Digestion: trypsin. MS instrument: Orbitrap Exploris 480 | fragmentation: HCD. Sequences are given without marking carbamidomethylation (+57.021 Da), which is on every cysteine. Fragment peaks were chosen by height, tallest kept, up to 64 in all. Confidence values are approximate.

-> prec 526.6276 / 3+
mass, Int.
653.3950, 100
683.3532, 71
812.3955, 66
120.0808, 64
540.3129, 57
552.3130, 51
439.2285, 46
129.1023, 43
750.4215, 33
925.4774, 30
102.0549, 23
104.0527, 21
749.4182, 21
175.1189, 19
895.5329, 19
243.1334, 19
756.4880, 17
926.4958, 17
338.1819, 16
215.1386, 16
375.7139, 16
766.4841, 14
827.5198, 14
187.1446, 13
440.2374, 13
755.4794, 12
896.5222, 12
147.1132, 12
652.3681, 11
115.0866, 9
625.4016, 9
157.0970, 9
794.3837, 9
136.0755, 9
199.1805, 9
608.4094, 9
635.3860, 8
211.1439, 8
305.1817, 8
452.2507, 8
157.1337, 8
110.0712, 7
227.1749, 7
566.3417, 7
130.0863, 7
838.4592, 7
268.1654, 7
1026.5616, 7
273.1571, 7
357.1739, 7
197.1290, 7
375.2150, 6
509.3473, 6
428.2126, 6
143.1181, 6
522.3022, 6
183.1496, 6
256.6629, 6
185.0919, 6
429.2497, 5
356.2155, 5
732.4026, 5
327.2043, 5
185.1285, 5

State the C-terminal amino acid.
R (arginine).

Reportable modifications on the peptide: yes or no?
No reportable modification.

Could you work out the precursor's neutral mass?
From (m/z − 1.00728) × 3 we get 1576.861 Da.

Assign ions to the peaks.
E immonium (102.05) | M immonium (104.05) | Y immonium (136.08) | y1 (175.12) | internal PI-CO (183.15) | internal LT-CO (187.14) | internal LT-H2O (197.13) | internal II-CO (199.18) | internal PI (211.14) | internal LT (215.14) | internal II (227.17) | internal LE (243.13) | internal GPI (268.17) | b3 (273.16) | b7²⁺ (327.20) | y2 (338.18) | internal ILE (356.22) | y3 (439.23) | b6-H2O (522.30) | b6 (540.31) | y4 (552.31) | a7 (625.40) | b7-H2O (635.39) | b7 (653.40) | y5 (683.35) | b8 (766.48) | y6-H2O (794.38) | y6 (812.40) | b9 (895.53) | y7 (925.48) | b10 (1026.56)

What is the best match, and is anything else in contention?
SGKGPIILEMLTYR
P(correct): 0.99
Probably co-isolated: VGLKPLFAPSIFSAK (3+), giving y1 (147.11) | b2 (157.10) | y3 (305.18) | y4 (452.25) | b6 (608.41) | y6 (652.37) | y7 (749.42) | b7 (755.48)